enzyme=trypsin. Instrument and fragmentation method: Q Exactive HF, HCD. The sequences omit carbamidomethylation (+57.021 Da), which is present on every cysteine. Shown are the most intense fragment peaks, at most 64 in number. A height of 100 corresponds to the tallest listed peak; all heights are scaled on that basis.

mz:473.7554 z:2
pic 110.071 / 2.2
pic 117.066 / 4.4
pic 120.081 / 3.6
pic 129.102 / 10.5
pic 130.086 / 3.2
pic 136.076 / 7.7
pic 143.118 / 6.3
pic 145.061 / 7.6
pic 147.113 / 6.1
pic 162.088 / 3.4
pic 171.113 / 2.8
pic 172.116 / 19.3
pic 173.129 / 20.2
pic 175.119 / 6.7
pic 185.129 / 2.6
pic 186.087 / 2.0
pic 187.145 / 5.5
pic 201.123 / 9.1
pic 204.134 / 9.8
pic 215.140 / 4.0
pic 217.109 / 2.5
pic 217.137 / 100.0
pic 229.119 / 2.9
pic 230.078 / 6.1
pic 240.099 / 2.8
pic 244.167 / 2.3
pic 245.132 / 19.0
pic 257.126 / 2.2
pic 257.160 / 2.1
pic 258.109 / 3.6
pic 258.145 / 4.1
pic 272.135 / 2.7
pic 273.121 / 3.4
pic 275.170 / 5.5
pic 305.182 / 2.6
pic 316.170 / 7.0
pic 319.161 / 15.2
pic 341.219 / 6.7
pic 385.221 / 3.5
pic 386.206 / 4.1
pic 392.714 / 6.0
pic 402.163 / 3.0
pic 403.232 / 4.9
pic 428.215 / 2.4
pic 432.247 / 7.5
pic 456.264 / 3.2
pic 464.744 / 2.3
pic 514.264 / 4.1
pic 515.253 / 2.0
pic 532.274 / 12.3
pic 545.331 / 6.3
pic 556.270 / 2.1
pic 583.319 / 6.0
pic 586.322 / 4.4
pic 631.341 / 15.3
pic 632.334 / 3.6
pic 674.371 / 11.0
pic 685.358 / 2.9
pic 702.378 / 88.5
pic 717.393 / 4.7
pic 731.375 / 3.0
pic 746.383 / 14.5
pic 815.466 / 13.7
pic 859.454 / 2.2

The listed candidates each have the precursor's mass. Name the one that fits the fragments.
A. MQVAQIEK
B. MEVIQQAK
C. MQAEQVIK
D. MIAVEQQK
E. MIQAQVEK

Best fit: D
b and y ions matched in the spectrum: 2 for A, 2 for B, 3 for C, 9 for D and 4 for E.

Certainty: almost certain, 99%
Assignments: 147.11 [y1] | 275.17 [y2] | 403.23 [y3] | 532.27 [y4] | 631.34 [y5] | 702.38 [y6] | 815.47 [y7] | 245.13 [b2] | 316.17 [b3] | 129.10 [y1-H2O] | 130.09 [y1-NH3] | 257.16 [y2-H2O] | 258.15 [y2-NH3] | 385.22 [y3-H2O] | 386.21 [y3-NH3] | 514.26 [y4-H2O] | 685.36 [y6-NH3] | 217.14 [a2] | 143.12 [int. AV-CO] | 171.11 [int. AV] | 185.13 [int. IA] | 201.12 [int. VE-CO] | 229.12 [int. VE] | 240.10 [int. EQ-H2O] | 257.13 [int. QQ] | 258.11 [int. EQ] | 428.22 [int. AVEQ]